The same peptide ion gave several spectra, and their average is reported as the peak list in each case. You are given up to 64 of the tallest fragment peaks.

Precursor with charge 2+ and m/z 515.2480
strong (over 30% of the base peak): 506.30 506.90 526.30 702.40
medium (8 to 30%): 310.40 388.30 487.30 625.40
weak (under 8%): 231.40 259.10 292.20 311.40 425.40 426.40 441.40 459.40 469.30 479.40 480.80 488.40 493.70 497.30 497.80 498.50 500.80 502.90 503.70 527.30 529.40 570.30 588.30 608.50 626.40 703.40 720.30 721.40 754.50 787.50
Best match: QFEVTDYK
Estimated confidence: 0.99
Modifications: none | Elemental formula: C47H68N10O16 | Theoretical neutral mass: 1028.4815 Da | Explained intensity: 73% | Bonds covered: 5 of 7 | Residues whose order the peaks leave open: Q1-F2, Y7-K8
What each peak is: [(506.30, "parent-H2O++"), (526.30, "y(4)"), (702.40, "b(6)-H2O"), (310.40, "y(2)"), (487.30, "b(4)-NH3"), (388.30, "b(3)-NH3"), (625.40, "y(5)"), (720.30, "b(6)"), (425.40, "y(3)"), (527.30, "y(4) isotope"), (754.50, "y(6)"), (588.30, "b(5)-NH3"), (488.40, "b(4)-NH3 isotope"), (259.10, "b(2)-NH3"), (721.40, "b(6) isotope"), (626.40, "y(5) isotope"), (426.40, "y(3) isotope")]

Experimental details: Sampled organism(s): Schizosaccharomyces pombe. Fragmentation mode: CID. Fragment masses are of low resolution, good to about 0.5 m/z.